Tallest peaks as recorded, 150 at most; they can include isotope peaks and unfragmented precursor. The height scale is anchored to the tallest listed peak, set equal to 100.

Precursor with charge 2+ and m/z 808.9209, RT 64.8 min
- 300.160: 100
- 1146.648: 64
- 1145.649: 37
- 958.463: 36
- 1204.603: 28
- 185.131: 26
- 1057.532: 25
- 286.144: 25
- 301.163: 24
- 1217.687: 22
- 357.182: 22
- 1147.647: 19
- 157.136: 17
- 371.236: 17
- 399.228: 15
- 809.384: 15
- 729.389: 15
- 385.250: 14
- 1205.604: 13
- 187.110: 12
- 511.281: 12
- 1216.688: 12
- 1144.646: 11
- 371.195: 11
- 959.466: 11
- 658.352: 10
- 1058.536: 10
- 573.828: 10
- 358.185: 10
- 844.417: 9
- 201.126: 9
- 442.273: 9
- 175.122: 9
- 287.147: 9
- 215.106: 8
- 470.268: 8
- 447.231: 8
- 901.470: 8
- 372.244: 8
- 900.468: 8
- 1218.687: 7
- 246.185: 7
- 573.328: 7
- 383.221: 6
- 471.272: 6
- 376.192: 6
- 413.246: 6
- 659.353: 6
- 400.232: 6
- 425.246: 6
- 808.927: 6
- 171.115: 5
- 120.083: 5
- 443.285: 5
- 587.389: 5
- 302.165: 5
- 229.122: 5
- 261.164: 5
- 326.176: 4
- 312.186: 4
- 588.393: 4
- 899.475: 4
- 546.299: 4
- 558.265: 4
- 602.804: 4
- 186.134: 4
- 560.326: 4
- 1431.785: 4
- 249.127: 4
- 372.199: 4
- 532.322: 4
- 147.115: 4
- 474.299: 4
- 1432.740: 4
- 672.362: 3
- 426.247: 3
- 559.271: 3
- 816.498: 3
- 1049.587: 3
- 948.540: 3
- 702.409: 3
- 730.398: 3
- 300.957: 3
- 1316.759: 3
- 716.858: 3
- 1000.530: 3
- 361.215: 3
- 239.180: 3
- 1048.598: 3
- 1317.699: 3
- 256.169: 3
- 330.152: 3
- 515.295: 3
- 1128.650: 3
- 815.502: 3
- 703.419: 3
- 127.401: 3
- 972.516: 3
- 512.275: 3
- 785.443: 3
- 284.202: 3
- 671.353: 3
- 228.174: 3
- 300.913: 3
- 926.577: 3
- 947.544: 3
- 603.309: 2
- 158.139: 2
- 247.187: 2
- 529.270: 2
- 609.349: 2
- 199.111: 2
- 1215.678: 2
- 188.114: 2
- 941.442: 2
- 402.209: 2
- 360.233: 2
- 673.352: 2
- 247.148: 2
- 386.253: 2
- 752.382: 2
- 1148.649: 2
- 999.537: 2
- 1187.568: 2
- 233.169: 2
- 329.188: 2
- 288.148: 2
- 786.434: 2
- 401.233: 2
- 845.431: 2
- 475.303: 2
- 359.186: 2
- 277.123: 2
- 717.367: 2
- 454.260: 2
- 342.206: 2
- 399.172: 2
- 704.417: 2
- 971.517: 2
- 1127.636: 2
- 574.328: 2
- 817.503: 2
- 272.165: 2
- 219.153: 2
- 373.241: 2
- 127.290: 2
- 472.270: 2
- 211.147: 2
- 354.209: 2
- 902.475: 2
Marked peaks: 120.08: immonium F, 157.14: a2, 158.14: a2 iso1, 175.12: y1, 185.13: b2, 186.13: b2 iso1, 272.17: a3, 300.16: b3, 301.16: b3 iso1, 302.17: b3 iso2, 312.19: y2, 360.23: int(IFV), 376.19: int(DIF), 383.22: y3, 385.25: a4, 386.25: a4 iso1, 413.25: b4, 447.23: int(ADIF), 454.26: y4, 511.28: y5, 529.27: y10^2, 602.80: y11^2, 603.31: y11^2 iso1, 658.35: y6, 659.35: y6 iso1, 716.86: y13^2, 729.39: y7, 730.40: y7 iso1, 752.38: y14^2, 808.93: precursor^2, 844.42: y8, 941.44: y9-17, 958.46: y9, 959.47: y9 iso1, 1057.53: y10, 1058.54: y10 iso1, 1187.57: y11-17, 1204.60: y11, 1205.60: y11 iso1, 1317.70: y12
Proposed peptide: LADIFVNDAFGAAHR (prob. 99%)
Chemical formula: C73H109N21O21
Error: +10.2 ppm
Source protein: Phosphoglycerate kinase (pgk, A0A1D2KJJ8)
Residues: 137-151
Species: Brochothrix thermosphacta
Neutral mass: 1615.827 Da
Specificity: one end was not made by the enzyme
Stretches of unproven order: none

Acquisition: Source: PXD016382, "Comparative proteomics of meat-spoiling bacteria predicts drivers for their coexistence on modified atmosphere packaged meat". Conditions of this sample: material: bacterial cells; medium: meat simulation medium; time: exponential growth phase. The protease used was trypsin. Fragmentation by HCD; spectra measured on Q Exactive HF-X.